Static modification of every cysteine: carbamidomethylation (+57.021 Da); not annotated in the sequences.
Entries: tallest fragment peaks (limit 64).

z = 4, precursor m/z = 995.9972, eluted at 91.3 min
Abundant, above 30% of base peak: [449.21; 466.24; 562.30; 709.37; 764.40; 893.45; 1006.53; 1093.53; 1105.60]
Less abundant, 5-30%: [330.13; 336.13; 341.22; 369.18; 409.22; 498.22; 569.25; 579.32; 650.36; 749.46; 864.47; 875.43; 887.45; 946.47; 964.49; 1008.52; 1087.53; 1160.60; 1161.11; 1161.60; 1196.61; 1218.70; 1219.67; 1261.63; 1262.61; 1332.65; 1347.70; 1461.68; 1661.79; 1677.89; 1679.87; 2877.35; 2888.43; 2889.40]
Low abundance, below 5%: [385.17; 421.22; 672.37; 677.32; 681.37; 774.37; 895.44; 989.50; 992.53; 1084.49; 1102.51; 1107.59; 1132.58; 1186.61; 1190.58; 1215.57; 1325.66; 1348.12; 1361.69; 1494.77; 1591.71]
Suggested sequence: [+26.0157]-DGHIIFPSAEPAAEEAGAEQEKPFSQLVIENALGYAR (85%) or other (15%)
PTMs: an acetaldehyde adduct on the N-terminus; Monoisotopic mass: 3979.9592 Da; Intensity explained: 80%; Cleavages seen: 19 of 36; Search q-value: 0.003; Precursor neutral mass: 3979.960 Da; Residues the ladder does not order: D1-H3, P7-S8, E14-A16, G17-K22, P23-L27, I29-E30, Y35-R37
Fragment matches: 330.13 (int(AEE)), 336.13 (b3), 341.22 (int(QLV)), 369.18 (int(AEPA)), 385.17 (int(PSAE)), 409.22 (y3), 421.22 (a4), 449.21 (b4), 466.24 (y4), 498.22 (int(PAAEE)), 562.30 (b5), 579.32 (y5), 650.36 (y6), 672.37 (int(PFSQLV)), 681.37 (a6), 709.37 (b6), 764.40 (y7), 875.43 (b8-H2O), 893.45 (b8), 946.47 (b9-H2O), 964.49 (b9), 989.50 (y9-NH3), 1006.53 (y9), 1093.53 (b10), 1105.60 (y10), 1160.60 (y21^2), 1190.58 (b11), 1261.63 (b12), 1332.65 (b13), 1661.79 (b16), 1677.89 (y15), 2888.43 (y27)

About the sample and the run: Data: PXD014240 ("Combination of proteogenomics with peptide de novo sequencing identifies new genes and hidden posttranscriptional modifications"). Taxonomy: Sordaria macrospora. Recorded for this sample: strain: R19027 (wild type); genotype: wild type; genome: PRJNA391581; material: mycelium; time: 7 days; medium: BMM liquid medium; method: trypsin digestion, pH 8. enzyme=trypsin.